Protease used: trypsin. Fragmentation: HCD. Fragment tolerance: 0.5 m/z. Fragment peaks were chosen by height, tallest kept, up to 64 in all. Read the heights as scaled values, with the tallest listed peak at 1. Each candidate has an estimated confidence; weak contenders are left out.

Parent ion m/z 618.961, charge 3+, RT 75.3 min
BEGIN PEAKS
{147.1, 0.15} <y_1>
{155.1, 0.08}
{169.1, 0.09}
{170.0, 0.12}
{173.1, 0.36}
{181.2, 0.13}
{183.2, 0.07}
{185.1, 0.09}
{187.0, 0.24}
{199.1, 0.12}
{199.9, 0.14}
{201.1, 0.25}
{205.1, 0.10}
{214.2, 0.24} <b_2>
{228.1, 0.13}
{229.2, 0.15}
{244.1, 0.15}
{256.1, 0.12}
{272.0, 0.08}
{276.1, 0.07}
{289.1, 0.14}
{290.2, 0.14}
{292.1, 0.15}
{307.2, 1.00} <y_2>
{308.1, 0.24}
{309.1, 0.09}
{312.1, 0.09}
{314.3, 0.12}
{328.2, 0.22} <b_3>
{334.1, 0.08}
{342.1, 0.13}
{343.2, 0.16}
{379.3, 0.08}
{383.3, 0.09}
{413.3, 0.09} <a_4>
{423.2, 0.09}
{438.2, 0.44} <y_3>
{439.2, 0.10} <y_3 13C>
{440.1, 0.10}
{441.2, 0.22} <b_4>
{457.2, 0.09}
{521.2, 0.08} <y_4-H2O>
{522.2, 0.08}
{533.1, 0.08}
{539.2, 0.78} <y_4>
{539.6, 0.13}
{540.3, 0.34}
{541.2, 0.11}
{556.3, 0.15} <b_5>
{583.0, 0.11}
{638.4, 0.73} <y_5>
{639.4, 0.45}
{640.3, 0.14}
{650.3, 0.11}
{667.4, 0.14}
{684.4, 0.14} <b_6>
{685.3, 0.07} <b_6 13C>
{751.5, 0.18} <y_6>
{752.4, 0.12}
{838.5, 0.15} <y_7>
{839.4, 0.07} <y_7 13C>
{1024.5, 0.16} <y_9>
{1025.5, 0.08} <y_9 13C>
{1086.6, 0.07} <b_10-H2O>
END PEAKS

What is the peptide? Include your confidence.
VNNLDQFGESIVTMC[Carbamidomethyl]K [secure, 99%]